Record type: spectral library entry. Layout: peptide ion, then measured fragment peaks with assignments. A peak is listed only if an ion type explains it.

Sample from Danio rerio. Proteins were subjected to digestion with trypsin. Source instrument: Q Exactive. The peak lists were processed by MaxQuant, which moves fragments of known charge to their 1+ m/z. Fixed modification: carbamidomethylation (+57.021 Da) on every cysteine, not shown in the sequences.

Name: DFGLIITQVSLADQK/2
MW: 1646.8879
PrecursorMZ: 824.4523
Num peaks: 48
101.071 67 imm(Q)
120.081 422 imm(F)
129.102 174 y1-H2O
130.086 73 y1-NH3
143.118 66 int GL-CO
147.113 143 y1
171.113 54 int GL
173.128 54 int SL-CO
183.113 46 int SL-H2O
187.108 39 int VS
187.144 30 int IT-CO
197.128 36 int IT-H2O
199.180 66 int LI-CO
200.139 24 int QV-CO
201.123 99 int SL
205.097 28 int FG
212.104 28 int TQ-H2O
215.139 61 int IT
227.175 47 int LI
228.134 94 int QV
230.113 55 int TQ
235.107 242 a2
244.093 24 int DQ
258.144 84 y2-NH3
263.103 321 b2
275.171 93 y2
284.198 52 int GLI
318.182 48 int FGL
320.124 999 b3
329.182 38 int TQV
390.199 98 y3
405.213 205 a4
415.197 25 b4-H2O
433.208 485 b4
442.264 44 int ITQV
444.209 26 y4-NH3
461.234 147 y4
518.295 45 a5
546.294 134 b5
574.322 98 y5
661.351 210 y6
758.418 99 y14-NH3²⁺
760.419 111 b7
871.446 38 b8-NH3
888.479 80 b8
989.523 385 y9
1102.607 465 y10
1215.693 190 y11
Match probability: 99%

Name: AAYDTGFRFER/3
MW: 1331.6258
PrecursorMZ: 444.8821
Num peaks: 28
102.055 27 imm(E)
112.087 13 imm(R-NH3)
115.087 406 a2
120.081 132 imm(F)
131.081 108 int TG-CO
136.076 662 imm(Y)
143.082 209 b2
158.092 11 y1-NH3
159.076 79 int TG
175.119 164 y1
226.120 13 y3²⁺
251.102 33 int YD-CO
279.097 61 int YD
406.213 56 y6²⁺
447.735 15 y7-H2O²⁺
448.225 32 y7-NH3²⁺
451.233 13 y3
587.270 25 y9-NH3²⁺
590.302 49 y4-NH3
622.791 14 y10-NH3²⁺
794.393 38 y6-NH3
895.440 29 y7-NH3
912.468 999 y7
1009.482 51 y8-H2O
1010.463 33 y8-NH3
1027.495 427 y8
1190.558 948 y9
1261.592 320 y10
Match probability: 99%

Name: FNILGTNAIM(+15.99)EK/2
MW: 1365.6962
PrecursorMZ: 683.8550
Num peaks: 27
120.081 409 imm(F)
129.102 28 y1-H2O
130.086 26 y1-NH3
147.112 29 y1
199.180 26 int IL-CO
200.139 47 int NI-CO
227.175 27 int IL
228.135 29 int NI
234.122 60 a2
245.092 81 b2-NH3
258.144 17 y2-H2O
262.118 999 b2
344.155 32 int GTNA
347.208 23 a3
359.192 61 y3-CH4SO
375.202 231 b3
405.181 11 y3-H2O
423.191 130 y3
536.275 32 y4
607.309 16 y5
721.357 24 y6
758.405 24 y7-CH4SO
815.423 175 y8-CH4SO
822.406 47 y7
879.423 326 y8
992.503 267 y9
1041.589 23 y10-CH4SO
Match probability: 99%

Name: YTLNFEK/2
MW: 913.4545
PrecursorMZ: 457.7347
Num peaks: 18
102.056 40 imm(E)
120.081 106 imm(F)
129.102 137 y1-H2O
130.086 70 y1-NH3
136.076 999 imm(Y)
147.113 126 y1
237.123 195 a2
247.106 38 b2-H2O
258.145 63 y2-H2O
276.154 72 y2
329.182 33 int TLN
375.202 28 int LNF
391.162 26 int NFE
423.223 91 y3
520.242 26 y4-NH3
537.266 108 y4
650.349 222 y5
751.397 229 y6
Match probability: 99%

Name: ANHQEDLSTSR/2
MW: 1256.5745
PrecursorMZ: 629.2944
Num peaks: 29
101.071 17 imm(Q)
102.056 24 imm(E)
110.072 610 imm(H)
112.087 39 imm(R-NH3)
158.092 60 a2
169.061 42 b2-NH3
175.119 209 y1
186.087 26 b2
245.125 45 y2-NH3
252.109 35 int NH
266.124 125 int HQ
305.135 207 b3-H2O
306.118 174 b3-NH3
323.145 292 b3
434.180 75 b4-NH3
450.231 116 y4
451.204 68 b4
459.221 16 y8-H2O²⁺
510.197 26 int HQED
563.314 297 y5
678.341 185 y6
695.273 35 b6
807.382 560 y7
917.438 85 y8-H2O
918.415 135 y8-NH3
935.441 684 y8
1072.499 999 y9
1169.520 67 y10-NH3
1186.540 138 y10
Match probability: 99%